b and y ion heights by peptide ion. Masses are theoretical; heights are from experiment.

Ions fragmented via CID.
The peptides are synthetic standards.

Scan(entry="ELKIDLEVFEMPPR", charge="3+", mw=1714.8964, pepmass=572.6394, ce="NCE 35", peak_list=[(369.224, 100, "y3"), (674.347, 72, "b11²⁺"), (544.305, 60, "b9²⁺"), (500.265, 57, "y4"), (608.827, 55, "b10²⁺"), (629.308, 38, "y5"), (388.692, 30, "y6²⁺"), (776.376, 23, "y6"), (470.771, 23, "b8²⁺"), (940.535, 21, "b8"), (371.229, 19, "b3"), (599.340, 15, "b5"), (841.467, 14, "b7"), (243.134, 13, "b2"), (438.226, 13, "y7²⁺"), (737.392, 12, "y12²⁺"), (484.313, 11, "b4"), (771.400, 9, "b13²⁺"), (185.116, 9, "y3²⁺"), (272.172, 8, "y2"), (315.157, 7, "y5²⁺"), (712.424, 7, "b6"), (673.345, 6, "y11²⁺"), (250.636, 6, "y4²⁺"), (722.873, 5, "b12²⁺"), (1216.646, 5, "b10"), (175.119, 4, "y1"), (793.934, 4, "y13²⁺"), (300.174, 3, "b5²⁺"), (616.803, 3, "y10²⁺"), (186.118, 2, "b3²⁺"), (875.444, 2, "y7"), (1087.603, 2, "b9"), (421.237, 1, "b7²⁺"), (1117.571, 1, "y9"), (1347.687, 1, "b11")])

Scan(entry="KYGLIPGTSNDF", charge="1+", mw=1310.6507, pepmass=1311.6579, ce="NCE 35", peak_list=[(737.310, 100, "y7"), (1146.579, 23, "b11"), (850.394, 9, "y8"), (575.355, 8, "b5"), (830.477, 4, "b8"), (1183.563, 4, "y11"), (1031.552, 3, "b10"), (917.509, 3, "b9"), (1020.500, 1, "y10"), (729.429, 1, "b7"), (672.408, 1, "b6"), (583.236, 1, "y5"), (640.257, 1, "y6"), (462.271, 1, "b4"), (482.188, 1, "y4"), (963.478, 1, "y9"), (395.156, 1, "y3")])

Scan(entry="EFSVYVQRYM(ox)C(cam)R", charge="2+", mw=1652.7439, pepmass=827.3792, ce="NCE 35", peak_list=[(762.858, 100, "y11²⁺"), (1009.510, 14, "b8"), (645.248, 14, "y4"), (1172.573, 8, "b9"), (1479.640, 7, "b11"), (596.273, 5, "y8²⁺"), (335.150, 5, "y2"), (689.324, 5, "y10²⁺"), (1319.609, 4, "b10"), (801.349, 3, "y5"), (482.185, 3, "y3"), (364.150, 3, "b3"), (660.308, 3, "b10²⁺"), (465.208, 2, "y6²⁺"), (626.282, 2, "b5"), (725.350, 2, "b6"), (505.259, 1, "b8²⁺"), (1028.476, 1, "y7"), (853.409, 1, "b7"), (463.219, 1, "b4"), (277.118, 1, "b2"), (929.408, 1, "y6"), (1191.540, 1, "y8"), (514.742, 1, "y7²⁺"), (586.790, 1, "b9²⁺"), (1290.608, 1, "y9"), (1377.640, 1, "y10")])

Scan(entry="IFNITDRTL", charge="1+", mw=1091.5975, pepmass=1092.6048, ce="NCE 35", peak_list=[(979.521, 100, "y8"), (389.251, 62, "y3"), (860.462, 46, "b7"), (961.510, 20, "b8"), (832.452, 19, "y7"), (375.203, 15, "b3"), (488.287, 7, "b4"), (718.409, 6, "y6"), (589.334, 6, "b5"), (605.325, 6, "y5"), (704.361, 4, "b6"), (504.278, 4, "y4")])

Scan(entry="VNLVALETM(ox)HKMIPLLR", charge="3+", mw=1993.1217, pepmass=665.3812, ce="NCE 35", peak_list=[(784.936, 100, "y13²⁺"), (834.470, 71, "y14²⁺"), (891.012, 56, "y15²⁺"), (749.418, 28, "y12²⁺"), (692.876, 12, "y11²⁺"), (327.203, 12, "b3"), (628.354, 10, "y10²⁺"), (948.034, 8, "y16²⁺"), (214.119, 8, "b2"), (498.340, 7, "y4"), (910.512, 6, "b16²⁺"), (748.902, 5, "b13²⁺"), (401.287, 5, "y3"), (426.271, 4, "b4"), (611.424, 3, "y5"), (497.308, 3, "b5"), (692.360, 2, "b12²⁺"), (739.435, 2, "b7"), (853.970, 2, "b15²⁺"), (870.559, 2, "y7"), (840.483, 1, "b8"), (797.428, 1, "b14²⁺"), (610.392, 1, "b6"), (562.792, 1, "b10²⁺"), (742.464, 1, "y6"), (987.518, 1, "b9"), (504.313, 1, "y8²⁺"), (201.147, 1, "y3²⁺"), (1154.654, 1, "y9"), (1007.618, 1, "y8"), (306.216, 1, "y5²⁺"), (1124.577, 1, "b10"), (288.203, 1, "y2"), (1593.849, 1, "b14")])

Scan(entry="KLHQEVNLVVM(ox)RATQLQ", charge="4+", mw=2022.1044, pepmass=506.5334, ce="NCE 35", peak_list=[(882.483, 100, "b15²⁺"), (588.658, 33, "b15³⁺"), (545.971, 24, "b14³⁺"), (481.758, 18, "y8²⁺"), (481.775, 18, "b8²⁺"), (260.160, 14, "y2"), (488.610, 14, "b12³⁺"), (531.292, 13, "y9²⁺"), (531.309, 13, "b9²⁺"), (767.930, 11, "b13²⁺"), (489.267, 10, "y4"), (818.454, 10, "b14²⁺"), (147.076, 7, "y1"), (580.843, 6, "b10²⁺"), (512.289, 6, "b13³⁺"), (632.344, 5, "y16³⁺"), (354.542, 4, "b9³⁺"), (425.233, 4, "b7²⁺"), (432.224, 4, "y7²⁺"), (636.346, 3, "b5"), (694.390, 3, "y12²⁺"), (368.211, 3, "b6²⁺"), (388.219, 3, "y3"), (654.361, 2, "b11²⁺"), (732.411, 2, "b12²⁺"), (242.186, 2, "b2"), (387.564, 1, "b10³⁺"), (644.856, 1, "y11²⁺"), (735.415, 1, "b6"), (560.304, 1, "y5"), (863.440, 1, "y7"), (379.245, 1, "b3"), (962.509, 1, "y8"), (962.542, 1, "b8"), (716.405, 1, "y6"), (318.677, 1, "b5²⁺"), (245.810, 1, "b6³⁺"), (436.576, 1, "b11³⁺"), (849.458, 1, "b7"), (283.824, 1, "b7³⁺"), (758.911, 1, "y13²⁺"), (1061.577, 1, "y9"), (1061.610, 1, "b9"), (254.156, 1, "b4²⁺"), (321.519, 1, "b8³⁺"), (212.787, 1, "b5³⁺"), (1160.679, 1, "b10"), (891.470, 1, "y15²⁺"), (169.773, 1, "b4³⁺"), (190.126, 1, "b3²⁺"), (507.304, 1, "b4")])

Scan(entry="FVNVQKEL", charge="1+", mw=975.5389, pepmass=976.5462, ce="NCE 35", peak_list=[(845.452, 100, "b7"), (588.314, 23, "b5"), (361.187, 21, "b3"), (460.255, 20, "b4"), (730.409, 16, "y6"), (716.409, 14, "b6"), (517.298, 12, "y4"), (389.239, 10, "y3"), (616.366, 6, "y5"), (829.478, 2, "y7")])

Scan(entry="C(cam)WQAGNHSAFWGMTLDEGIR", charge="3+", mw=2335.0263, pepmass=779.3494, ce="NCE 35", peak_list=[(767.311, 100, "b13²⁺"), (673.280, 98, "b11²⁺"), (741.856, 86, "y13²⁺"), (991.488, 78, "y9"), (702.378, 76, "y6"), (589.287, 65, "y10²⁺"), (589.294, 65, "y5"), (803.426, 58, "y7"), (931.436, 44, "y17²⁺"), (931.891, 44, "b16²⁺"), (934.466, 41, "y8"), (1012.405, 30, "b9"), (996.412, 27, "b17²⁺"), (1159.474, 25, "b10"), (874.377, 25, "b15²⁺"), (717.277, 24, "b6"), (580.241, 23, "b10²⁺"), (701.791, 23, "b12²⁺"), (475.176, 22, "b3"), (995.465, 19, "y18²⁺"), (1177.567, 19, "y10"), (698.340, 17, "y12²⁺"), (817.835, 17, "b14²⁺"), (474.267, 17, "y4"), (1024.922, 15, "b18²⁺"), (603.234, 14, "b5"), (345.224, 13, "y3"), (854.336, 12, "b7"), (867.407, 12, "y15²⁺"), (471.188, 12, "b8²⁺"), (288.203, 11, "y2"), (546.213, 11, "b4"), (506.706, 11, "b9²⁺"), (662.821, 9, "y11²⁺"), (1088.505, 8, "y19²⁺"), (941.368, 6, "b8"), (810.385, 6, "y14²⁺"), (347.117, 6, "b2"), (496.247, 5, "y9²⁺"), (1324.635, 5, "y11"), (1345.553, 4, "b11"), (427.672, 4, "b7²⁺"), (295.151, 3, "y5²⁺"), (402.217, 1, "y7²⁺"), (1634.663, 1, "b14"), (1482.705, 1, "y13")])

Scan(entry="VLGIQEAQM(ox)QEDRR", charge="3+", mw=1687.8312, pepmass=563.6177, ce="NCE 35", peak_list=[(653.794, 100, "y10²⁺"), (213.160, 52, "b2"), (795.389, 38, "y13²⁺"), (710.336, 30, "y11²⁺"), (589.765, 22, "y9²⁺"), (270.181, 16, "b3"), (525.243, 14, "y8²⁺"), (383.265, 13, "b4"), (738.847, 11, "y12²⁺"), (331.220, 6, "y2"), (711.404, 5, "b7"), (511.324, 4, "b5"), (489.725, 3, "y7²⁺"), (640.366, 2, "b6"), (166.114, 2, "y2²⁺"), (1358.626, 2, "b12"), (425.695, 2, "y6²⁺"), (446.247, 1, "y3"), (175.119, 1, "y1"), (223.627, 1, "y3²⁺"), (757.867, 1, "b13²⁺"), (839.462, 1, "b8"), (575.290, 1, "y4"), (1243.599, 1, "b11"), (288.148, 1, "y4²⁺"), (850.384, 1, "y6"), (978.442, 1, "y7"), (703.348, 1, "y5"), (1049.479, 1, "y8"), (1114.556, 1, "b10"), (986.498, 1, "b9")])